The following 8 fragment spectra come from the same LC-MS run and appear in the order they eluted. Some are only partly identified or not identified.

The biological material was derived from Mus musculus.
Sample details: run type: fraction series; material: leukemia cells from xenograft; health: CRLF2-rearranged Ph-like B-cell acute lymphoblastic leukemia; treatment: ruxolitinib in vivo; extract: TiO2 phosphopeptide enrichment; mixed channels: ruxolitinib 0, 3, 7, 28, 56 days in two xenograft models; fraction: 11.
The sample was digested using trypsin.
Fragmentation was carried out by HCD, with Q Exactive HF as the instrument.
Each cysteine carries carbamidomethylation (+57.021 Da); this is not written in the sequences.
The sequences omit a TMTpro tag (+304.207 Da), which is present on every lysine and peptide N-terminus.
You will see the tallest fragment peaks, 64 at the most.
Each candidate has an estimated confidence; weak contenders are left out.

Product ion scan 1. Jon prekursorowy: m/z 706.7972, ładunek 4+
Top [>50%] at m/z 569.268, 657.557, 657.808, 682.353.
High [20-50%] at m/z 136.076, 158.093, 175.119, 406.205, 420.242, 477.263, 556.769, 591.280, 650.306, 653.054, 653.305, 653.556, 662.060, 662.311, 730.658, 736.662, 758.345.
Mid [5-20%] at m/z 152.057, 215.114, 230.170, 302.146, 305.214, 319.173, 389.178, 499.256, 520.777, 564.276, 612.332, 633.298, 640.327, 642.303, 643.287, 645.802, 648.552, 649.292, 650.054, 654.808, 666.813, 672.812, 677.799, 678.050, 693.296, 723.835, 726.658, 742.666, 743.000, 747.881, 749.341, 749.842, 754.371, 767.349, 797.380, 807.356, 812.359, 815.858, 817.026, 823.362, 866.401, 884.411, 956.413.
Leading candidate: DGYGGSRDS(ph)YSS(ph)SRSDLYSSGR picked at isotope +1, 0.60; DGYGGSRDS(ph)YS(ph)SSRSDLYSSGR picked at isotope +1, 0.25; DGYGGSRDS(ph)YSSS(ph)RSDLYSSGR picked at isotope +1, 0.10
The site of the modification is ambiguous.
Ion assignments under the best match:
- imm. Y, 136.076
- y1-NH3, 158.093
- y1, 175.119
- y2-NH3, 215.114
- y3-NH3, 302.146
- tag ion, 305.214
- y3, 319.173
- y4-NH3, 389.178
- y4, 406.205
- b1, 420.242
- b2, 477.263
- b7 2+, 499.256
- b8 2+, 556.769
- y10 2+, 564.276
- y5, 569.268
- b9-H3PO4 2+, 591.280
- a3, 612.332
- b3, 640.327
- y12-H3PO4 2+, 642.303
- b10-H3PO4 2+, 672.812
- y6, 682.353
- y13-H3PO4 2+, 723.835
- b5, 754.371
- y7, 797.380
- y8-H2O, 866.401
- y8, 884.411

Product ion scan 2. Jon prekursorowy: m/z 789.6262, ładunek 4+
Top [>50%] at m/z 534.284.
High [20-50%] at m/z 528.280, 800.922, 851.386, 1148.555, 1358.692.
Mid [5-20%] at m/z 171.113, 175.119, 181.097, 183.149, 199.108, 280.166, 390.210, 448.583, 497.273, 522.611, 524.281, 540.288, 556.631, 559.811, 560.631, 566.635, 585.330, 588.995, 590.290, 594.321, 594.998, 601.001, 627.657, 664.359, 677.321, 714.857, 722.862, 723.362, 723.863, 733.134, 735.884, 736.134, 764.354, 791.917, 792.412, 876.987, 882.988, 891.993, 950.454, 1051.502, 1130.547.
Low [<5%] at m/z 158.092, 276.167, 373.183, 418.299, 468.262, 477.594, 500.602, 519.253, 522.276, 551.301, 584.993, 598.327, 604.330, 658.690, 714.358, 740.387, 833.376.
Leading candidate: LREQGTES(ph)RSST(ph)PLPTVSSSAENTR picked at isotope +1, 0.35; LREQGTESRS(ph)ST(ph)PLPTVSSSAENTR picked at isotope +1, 0.10; LREQGTES(ph)RSS(ph)TPLPTVSSSAENTR picked at isotope +1, 0.10; LREQGTESRSS(ph)T(ph)PLPTVSSSAENTR picked at isotope +1, 0.10
The site of the modification is ambiguous.
Ion assignments under the best match:
- y1-NH3, 158.092
- y1, 175.119
- y2, 276.167
- y3-NH3, 373.183
- y3, 390.210
- b1, 418.299
- y4, 519.253
- b7-NH3 2+, 551.301
- b7 2+, 559.811
- y5, 590.290
- b8-H3PO4 2+, 594.321
- y6, 677.321
- y7, 764.354
- y8-H2O, 833.376
- y8, 851.386
- y9, 950.454
- y10, 1051.502
- y11-H2O, 1130.547
- y11, 1148.555
- y13, 1358.692

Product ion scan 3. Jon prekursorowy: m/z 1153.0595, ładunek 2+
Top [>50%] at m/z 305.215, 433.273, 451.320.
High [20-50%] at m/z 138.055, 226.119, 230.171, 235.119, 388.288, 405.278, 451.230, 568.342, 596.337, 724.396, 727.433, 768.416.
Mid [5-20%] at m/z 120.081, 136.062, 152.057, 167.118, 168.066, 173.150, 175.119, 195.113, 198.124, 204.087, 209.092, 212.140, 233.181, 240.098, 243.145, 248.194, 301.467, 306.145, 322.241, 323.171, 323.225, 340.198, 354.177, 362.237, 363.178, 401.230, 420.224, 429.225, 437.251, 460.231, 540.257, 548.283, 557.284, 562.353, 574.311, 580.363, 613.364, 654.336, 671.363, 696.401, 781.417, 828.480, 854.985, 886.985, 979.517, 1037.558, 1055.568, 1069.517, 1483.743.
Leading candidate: QYQGPTGDS(ph)SATFEK picked at isotope +1, 0.65; QYQGPTGDSS(ph)ATFEK picked at isotope +1, 0.30
The site of the modification is ambiguous.
Ion assignments under the best match:
- imm. F, 120.081
- tag ion, 305.215
- a1, 405.278
- b1, 433.273
- y1, 451.320
- y2-H2O, 562.353
- a2, 568.342
- y2, 580.363
- b2, 596.337
- a3, 696.401
- b3, 724.396
- y3, 727.433
- b4, 781.417
- y4, 828.480
- b6, 979.517
- y7-H3PO4, 1055.568

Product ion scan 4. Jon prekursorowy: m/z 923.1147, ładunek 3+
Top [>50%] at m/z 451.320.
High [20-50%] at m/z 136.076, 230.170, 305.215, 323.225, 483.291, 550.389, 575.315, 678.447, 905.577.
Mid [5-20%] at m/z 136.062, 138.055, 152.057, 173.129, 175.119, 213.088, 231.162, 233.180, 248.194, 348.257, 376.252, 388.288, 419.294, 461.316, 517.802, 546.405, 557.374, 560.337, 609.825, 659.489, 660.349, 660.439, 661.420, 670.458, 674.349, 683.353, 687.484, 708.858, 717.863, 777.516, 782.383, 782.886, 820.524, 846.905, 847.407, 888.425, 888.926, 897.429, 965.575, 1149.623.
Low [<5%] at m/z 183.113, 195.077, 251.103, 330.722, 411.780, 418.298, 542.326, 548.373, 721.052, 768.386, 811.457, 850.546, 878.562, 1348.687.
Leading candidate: RIIYDS(ph)DSES(ph)EETVQVK picked at isotope +1, 0.85; RIIYDS(ph)DS(ph)ESEETVQVK picked at isotope +1, 0.10
The site of the modification is ambiguous.
PTMs: phosphorylation on S6 and phosphorylation on S10 | Explained intensity: 54% | Order taken from the database: S6-E12
Ion assignments under the best match:
- imm. Y, 136.076
- b1 2+, 231.162
- tag ion, 305.215
- y1, 451.320
- b1, 461.316
- b5 2+, 483.291
- b6-H3PO4 2+, 517.802
- a2, 546.405
- y2, 550.389
- b2-NH3, 557.374
- b7-H3PO4 2+, 575.315
- a3, 659.489
- y3-H2O, 660.439
- y3-NH3, 661.420
- b3-NH3, 670.458
- y3, 678.447
- b9-H3PO4 2+, 683.353
- b3, 687.484
- y4, 777.516
- b4, 850.546
- y5, 878.562
- b5, 965.575
- b7-H3PO4, 1149.623

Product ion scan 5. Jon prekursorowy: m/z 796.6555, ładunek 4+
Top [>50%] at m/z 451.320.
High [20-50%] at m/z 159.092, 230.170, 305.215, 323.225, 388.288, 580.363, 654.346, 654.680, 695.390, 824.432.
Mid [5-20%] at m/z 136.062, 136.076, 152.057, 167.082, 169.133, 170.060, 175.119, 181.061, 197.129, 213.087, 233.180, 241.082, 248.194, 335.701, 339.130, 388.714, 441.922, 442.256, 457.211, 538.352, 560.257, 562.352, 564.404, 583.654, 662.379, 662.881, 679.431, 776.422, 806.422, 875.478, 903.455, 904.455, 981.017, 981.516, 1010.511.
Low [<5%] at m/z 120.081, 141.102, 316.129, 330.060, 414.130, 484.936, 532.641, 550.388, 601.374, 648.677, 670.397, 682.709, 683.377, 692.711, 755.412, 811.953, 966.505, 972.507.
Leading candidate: RAEDKDEGIGS(ph)PDIWEDEK picked at isotope +2, 0.99
PTMs: phosphorylation on S11 | Explained intensity: 51% | Order taken from the database: R1-D4, K5-D6, G10-I14
Ion assignments:
- imm. W, 159.092
- internal PD, 213.087
- tag ion, 305.215
- internal WE, 316.129
- b4 2+, 388.714
- b6 3+, 441.922
- b6 3+ isotope, 442.256
- y1, 451.320
- b7 3+, 484.936
- y2-H2O, 562.352
- y2, 580.363
- b6 2+, 662.379
- b6 2+ isotope, 662.881
- y3, 695.390
- b8 2+, 755.412
- b4, 776.422
- y4-H2O, 806.422
- b9 2+, 811.953
- y4, 824.432
- b13-H3PO4 2+, 981.017
- b13-H3PO4 2+ isotope, 981.516
- y5, 1010.511

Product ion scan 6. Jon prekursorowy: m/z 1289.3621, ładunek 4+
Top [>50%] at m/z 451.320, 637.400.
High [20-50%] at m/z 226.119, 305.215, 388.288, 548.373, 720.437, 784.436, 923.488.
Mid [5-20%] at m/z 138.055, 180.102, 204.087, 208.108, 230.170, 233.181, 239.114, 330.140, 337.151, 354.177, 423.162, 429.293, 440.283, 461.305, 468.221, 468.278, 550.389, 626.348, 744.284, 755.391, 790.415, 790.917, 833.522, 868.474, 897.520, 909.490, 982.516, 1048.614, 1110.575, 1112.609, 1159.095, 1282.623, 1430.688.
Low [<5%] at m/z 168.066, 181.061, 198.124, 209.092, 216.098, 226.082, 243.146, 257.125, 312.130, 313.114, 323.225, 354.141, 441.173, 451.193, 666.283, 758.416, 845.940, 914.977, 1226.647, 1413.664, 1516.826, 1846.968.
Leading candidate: YGTELNQGDMKPPSYDS(ph)DEGNETEVQPQQNSQLM(ox)WK picked at isotope +2, 0.30; YGTELNQGDMKPPS(ph)YDSDEGNETEVQPQQNSQLM(ox)WK picked at isotope +2, 0.30; YGTELNQGDMKPPSYDSDEGNET(ph)EVQPQQNSQLM(ox)WK picked at isotope +2, 0.20; YGTELNQGDMKPPSY(ph)DSDEGNETEVQPQQNSQLM(ox)WK picked at isotope +2, 0.05
The site of the modification is ambiguous.
Ion assignments under the best match:
- internal QP-CO, 198.124
- internal SQ, 216.098
- internal QP, 226.119
- internal QQ, 257.125
- tag ion, 305.215
- internal QNS-H2O, 312.130
- internal QNS, 330.140
- internal QPQ, 354.177
- a1, 440.283
- y1, 451.320
- internal PQQN, 468.221
- b1, 468.278
- b3, 626.348
- y2, 637.400
- y3-CH4SO, 720.437
- b4, 755.391
- y10-CH4SO 2+, 758.416
- y3, 784.436
- y10 2+, 790.415
- y10 2+ isotope, 790.917
- y4-CH4SO, 833.522
- b5, 868.474
- y4, 897.520
- b11-NH3 2+, 914.977
- b11 2+, 923.488
- b6, 982.516
- y6-CH4SO, 1048.614
- b7, 1110.575
- y6, 1112.609
- y7, 1226.647
- b9, 1282.623
- b10, 1413.664

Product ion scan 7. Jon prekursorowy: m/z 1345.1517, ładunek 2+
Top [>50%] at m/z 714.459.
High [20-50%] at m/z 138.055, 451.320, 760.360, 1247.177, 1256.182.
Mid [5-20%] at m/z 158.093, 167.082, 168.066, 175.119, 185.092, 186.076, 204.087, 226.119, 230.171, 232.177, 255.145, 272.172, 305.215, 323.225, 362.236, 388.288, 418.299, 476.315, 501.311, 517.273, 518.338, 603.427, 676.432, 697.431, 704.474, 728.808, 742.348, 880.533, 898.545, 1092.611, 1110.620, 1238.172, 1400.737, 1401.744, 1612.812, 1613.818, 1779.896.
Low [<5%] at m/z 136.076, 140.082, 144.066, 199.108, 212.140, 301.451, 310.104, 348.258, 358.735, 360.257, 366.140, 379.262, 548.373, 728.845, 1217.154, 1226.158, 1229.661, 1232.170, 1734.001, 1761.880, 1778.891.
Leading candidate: GRLT(ph)PS(ph)PDIIVLSDNEASSPR picked at isotope +1, 0.65; GRLT(ph)PSPDIIVLS(ph)DNEASSPR picked at isotope +1, 0.30
The site of the modification is ambiguous.
Ion assignments under the best match:
- y1-NH3, 158.093
- y1, 175.119
- y2-NH3, 255.145
- y2, 272.172
- tag ion, 305.215
- b1, 362.236
- b2-NH3, 501.311
- y5, 517.273
- b2, 518.338
- a3, 603.427
- b4-H3PO4, 714.459
- y7-H2O, 742.348
- y7, 760.360
- y13, 1400.737
- y13 isotope, 1401.744
- y15, 1612.812
- b11, 1613.818
- y17-H3PO4, 1778.891
- y17-H3PO4 isotope, 1779.896

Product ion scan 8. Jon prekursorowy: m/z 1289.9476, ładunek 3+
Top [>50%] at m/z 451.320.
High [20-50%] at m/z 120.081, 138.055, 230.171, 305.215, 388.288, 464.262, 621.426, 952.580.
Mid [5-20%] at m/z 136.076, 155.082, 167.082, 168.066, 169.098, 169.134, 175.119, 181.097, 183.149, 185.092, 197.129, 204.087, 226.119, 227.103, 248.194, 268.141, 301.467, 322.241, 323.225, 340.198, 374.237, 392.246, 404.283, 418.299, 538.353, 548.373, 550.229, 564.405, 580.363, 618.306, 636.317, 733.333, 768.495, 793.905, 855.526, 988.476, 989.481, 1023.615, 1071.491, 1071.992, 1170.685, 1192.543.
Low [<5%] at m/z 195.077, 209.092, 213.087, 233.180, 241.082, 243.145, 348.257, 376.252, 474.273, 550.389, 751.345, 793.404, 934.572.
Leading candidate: SEDDS(ph)AKFDS(ph)NEEDTASVFAPSFGLK picked at isotope +2, 0.35; SEDDS(ph)AKFDSNEEDTAS(ph)VFAPSFGLK picked at isotope +2, 0.30; SEDDS(ph)AKFDSNEEDT(ph)ASVFAPSFGLK picked at isotope +2, 0.20
The site of the modification is ambiguous.
Ion assignments under the best match:
- imm. F, 120.081
- internal PS-H2O, 167.082
- internal AP, 169.098
- internal PS, 185.092
- tag ion, 305.215
- b1, 392.246
- y1, 451.320
- y2, 564.405
- b3-H2O, 618.306
- y3, 621.426
- b3, 636.317
- b4-H2O, 733.333
- b4, 751.345
- y4, 768.495
- b9-H3PO4 2+, 793.404
- b9-H3PO4 2+ isotope, 793.905
- y5, 855.526
- y6-H2O, 934.572
- y6, 952.580
- y7, 1023.615
- y8, 1170.685